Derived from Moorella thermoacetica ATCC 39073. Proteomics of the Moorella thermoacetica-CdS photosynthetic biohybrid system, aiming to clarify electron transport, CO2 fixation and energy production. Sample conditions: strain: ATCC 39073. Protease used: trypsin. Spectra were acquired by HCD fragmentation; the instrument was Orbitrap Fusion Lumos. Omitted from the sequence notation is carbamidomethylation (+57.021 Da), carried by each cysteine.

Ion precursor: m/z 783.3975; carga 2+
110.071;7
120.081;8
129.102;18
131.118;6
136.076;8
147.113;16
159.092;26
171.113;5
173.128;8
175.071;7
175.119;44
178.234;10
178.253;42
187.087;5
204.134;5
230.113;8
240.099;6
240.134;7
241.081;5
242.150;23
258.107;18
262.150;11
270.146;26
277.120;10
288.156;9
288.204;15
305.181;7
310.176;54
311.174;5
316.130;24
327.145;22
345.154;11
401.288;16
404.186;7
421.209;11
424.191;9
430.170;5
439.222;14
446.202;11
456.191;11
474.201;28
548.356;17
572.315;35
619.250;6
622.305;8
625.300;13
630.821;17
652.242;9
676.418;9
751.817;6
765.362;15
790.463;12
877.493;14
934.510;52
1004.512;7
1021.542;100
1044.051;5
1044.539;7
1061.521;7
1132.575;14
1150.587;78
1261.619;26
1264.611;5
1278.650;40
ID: SSIQESGSNQFLIR
Posterior probability: 99%
Error: -2.6 ppm
Backbone bonds with an ion: 12 of 13
Neutral mass: 1564.780 Da
Annotated peaks:
110.071;7 <none>
120.081;8 <Imm-F>
129.102;18 <none>
131.118;6 <none>
136.076;8 <none>
147.113;16 <none>
159.092;26 <none>
171.113;5 <none>
173.128;8 <none>
175.071;7 <b2+>
175.119;44 <y1+>
178.234;10 <none>
178.253;42 <none>
187.087;5 <none>
204.134;5 <none>
230.113;8 <int(QE-CO)>
240.099;6 <int(QE-H2O)>
240.134;7 <none>
241.081;5 <none>
242.150;23 <int(IQ)>
258.107;18 <int(QE)>
262.150;11 <none>
270.146;26 <b3-H2O+>
277.120;10 <none>
288.156;9 <b3+>
288.204;15 <y2+>
305.181;7 <none>
310.176;54 <none>
311.174;5 <none>
316.130;24 <none>
327.145;22 <none>
345.154;11 <none>
401.288;16 <y3+>
404.186;7 <none>
421.209;11 <none>
424.191;9 <none>
430.170;5 <none>
439.222;14 <none>
446.202;11 <none>
456.191;11 <none>
474.201;28 <none>
548.356;17 <y4+>
572.315;35 <none>
619.250;6 <none>
622.305;8 <none>
625.300;13 <none>
630.821;17 <y11-H2O++>
652.242;9 <none>
676.418;9 <y5+>
751.817;6 <none>
765.362;15 <none>
790.463;12 <y6+>
877.493;14 <y7+>
934.510;52 <y8+>
1004.512;7 <y9-NH3+>
1021.542;100 <y9+>
1044.051;5 <none>
1044.539;7 <none>
1061.521;7 <none>
1132.575;14 <y10-H2O+>
1150.587;78 <y10+>
1261.619;26 <y11-NH3+>
1264.611;5 <none>
1278.650;40 <y11+>